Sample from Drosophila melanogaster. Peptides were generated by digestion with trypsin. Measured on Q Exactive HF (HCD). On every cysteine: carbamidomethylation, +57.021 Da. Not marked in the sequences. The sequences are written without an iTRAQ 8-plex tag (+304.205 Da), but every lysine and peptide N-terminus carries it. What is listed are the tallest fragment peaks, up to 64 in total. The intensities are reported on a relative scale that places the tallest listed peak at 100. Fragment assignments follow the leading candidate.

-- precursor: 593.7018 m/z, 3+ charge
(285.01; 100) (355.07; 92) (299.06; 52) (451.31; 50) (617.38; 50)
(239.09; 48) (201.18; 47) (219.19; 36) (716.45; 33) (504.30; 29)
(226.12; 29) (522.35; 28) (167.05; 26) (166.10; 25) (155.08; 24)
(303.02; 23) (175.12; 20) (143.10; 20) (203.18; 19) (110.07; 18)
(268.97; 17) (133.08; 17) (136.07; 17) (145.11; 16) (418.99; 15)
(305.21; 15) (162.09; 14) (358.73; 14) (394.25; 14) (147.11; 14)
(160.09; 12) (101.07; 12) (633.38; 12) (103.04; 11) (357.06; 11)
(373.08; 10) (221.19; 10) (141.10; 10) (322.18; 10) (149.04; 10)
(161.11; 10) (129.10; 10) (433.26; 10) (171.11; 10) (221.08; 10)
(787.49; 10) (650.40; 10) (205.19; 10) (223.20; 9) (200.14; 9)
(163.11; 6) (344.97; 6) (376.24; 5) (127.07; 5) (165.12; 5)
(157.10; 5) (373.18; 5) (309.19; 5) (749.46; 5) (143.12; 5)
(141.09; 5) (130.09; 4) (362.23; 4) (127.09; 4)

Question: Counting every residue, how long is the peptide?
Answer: It contains 13 residues.

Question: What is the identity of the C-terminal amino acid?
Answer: K, that is, lysine.

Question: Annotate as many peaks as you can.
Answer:
451.31: y1
522.35: y2
650.40: y3
749.46: y4
362.23: b1
433.26: b2
504.30: b3
617.38: b4
716.45: b5
787.49: b6
633.38: y3-NH3
101.07: immonium Q
305.21: cleaved tag

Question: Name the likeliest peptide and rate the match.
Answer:
1) GAALVAATAVQAK 99%

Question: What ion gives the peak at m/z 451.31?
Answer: Ion y1 is the peak at m/z 451.31: the last residue (K), charge 1+.